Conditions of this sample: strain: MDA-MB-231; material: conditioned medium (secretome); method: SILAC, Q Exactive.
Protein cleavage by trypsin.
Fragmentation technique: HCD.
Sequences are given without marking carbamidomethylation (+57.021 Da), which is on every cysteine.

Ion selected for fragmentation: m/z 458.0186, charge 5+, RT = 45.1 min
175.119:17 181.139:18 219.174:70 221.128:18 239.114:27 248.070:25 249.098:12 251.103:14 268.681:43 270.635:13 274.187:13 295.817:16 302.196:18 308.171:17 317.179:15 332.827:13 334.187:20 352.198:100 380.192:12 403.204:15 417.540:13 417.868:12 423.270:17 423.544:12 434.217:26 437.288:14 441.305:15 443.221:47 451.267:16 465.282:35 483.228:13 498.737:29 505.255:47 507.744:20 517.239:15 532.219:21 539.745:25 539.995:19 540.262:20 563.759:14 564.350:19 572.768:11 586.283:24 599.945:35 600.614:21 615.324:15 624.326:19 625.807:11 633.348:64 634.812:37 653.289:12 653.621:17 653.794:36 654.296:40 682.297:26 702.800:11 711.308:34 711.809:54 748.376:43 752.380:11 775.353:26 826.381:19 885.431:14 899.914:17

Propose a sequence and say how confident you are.
LKSCFTKDYEEHDKACVR (confident, 99%)

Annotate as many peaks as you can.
[(175.12, "y1"), (274.19, "y2"), (434.22, "y3"), (505.26, "y4"), (633.35, "y5"), (317.18, "y5++"), (748.38, "y6"), (885.43, "y7"), (443.22, "y7++"), (295.82, "y7+++"), (507.74, "y8++"), (653.79, "y10++"), (711.31, "y11++"), (775.35, "y12++"), (517.24, "y12+++"), (599.95, "y14+++"), (653.29, "y15+++"), (682.30, "y16+++"), (498.74, "y8-H2O++"), (702.80, "y11-NH3++"), (563.76, "b9-NH3++"), (653.62, "y15+++ iso1"), (654.30, "y10++ iso1"), (711.81, "y11++ iso1")]